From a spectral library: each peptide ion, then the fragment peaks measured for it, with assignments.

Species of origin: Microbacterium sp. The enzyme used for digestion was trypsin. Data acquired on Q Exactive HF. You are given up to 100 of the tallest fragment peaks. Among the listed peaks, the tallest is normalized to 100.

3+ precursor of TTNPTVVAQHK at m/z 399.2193
84.045 ... 18 (immonium Q-NH3) | 86.097 ... 16 | 110.072 ... 34 (immonium H) | 130.087 ... 100 (y1-NH3) | 157.097 ... 22 |
171.113 ... 26 (int VA) | 175.108 ... 71 (a2) | 181.098 ... 18 | 203.104 ... 21 (b2) | 213.122 ... 26 |
266.163 ... 29 (y2-H2O) | 284.172 ... 26 (y2) | 483.270 ... 75 (y4) | 582.336 ... 94 (y5) | 681.410 ... 30 (y6)
Confidence: 0.99